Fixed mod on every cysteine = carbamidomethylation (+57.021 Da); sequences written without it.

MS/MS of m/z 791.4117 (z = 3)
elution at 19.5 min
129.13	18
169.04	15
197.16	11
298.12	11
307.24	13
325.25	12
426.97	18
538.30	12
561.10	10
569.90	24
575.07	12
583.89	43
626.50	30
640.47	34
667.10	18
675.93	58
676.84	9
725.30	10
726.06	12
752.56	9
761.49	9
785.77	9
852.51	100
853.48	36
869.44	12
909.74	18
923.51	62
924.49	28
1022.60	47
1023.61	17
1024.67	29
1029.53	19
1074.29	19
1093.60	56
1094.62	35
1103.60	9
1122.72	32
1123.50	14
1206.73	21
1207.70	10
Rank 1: KPVTEAQN(deam)CHLAVAPSHAVVSR
P(correct): 0.90
Other possibilities: KPVTEAQ(deam)NCHLAVAPSHAVVSR (0.05)
These differ only in where the modification sits.
PTMs: deamidation on N8; Molecular formula: C101H166N32O32S; Theoretical neutral mass: 2371.2067 Da; Precursor mass error: +2.8 ppm; Matched intensity: 84%; Cleavages seen: 12 of 21; Stretches of unproven order: T4-E5, Q7-N8, P15-R22
Peak labels (first sequence): 852.51 = y8 | 426.97 = y8++ | 923.51 = y9 | 1022.60 = y10 | 1093.60 = y11 | 1206.73 = y12 | 752.56 = y14++ | 909.74 = y17++ | 1024.67 = y19++ | 1074.29 = y20++ | 1122.72 = y21++ | 325.25 = b3 | 626.50 = b6 | 869.44 = b8 | 1029.53 = b9 | 583.89 = b10++ | 640.47 = b11++ | 675.93 = b12++ | 725.30 = b13++ | 307.24 = b3-H2O | 667.10 = b12-H2O++ | 538.30 = b5-NH3 or y11-H2O++ | 785.77 = parent-H2O+++ | 853.48 = y8 isotope | 924.49 = y9 isotope | 1023.61 = y10 isotope | 1094.62 = y11 isotope | 1207.70 = y12 isotope

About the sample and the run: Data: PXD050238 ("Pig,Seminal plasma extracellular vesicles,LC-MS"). The sample analysed here came from Sus scrofa domesticus. The enzyme used for digestion was trypsin. Tandem mass spectra were obtained on Orbitrap Fusion by means of HCD fragmentation. Low-resolution MS/MS; allow 0.5 m/z on fragment masses.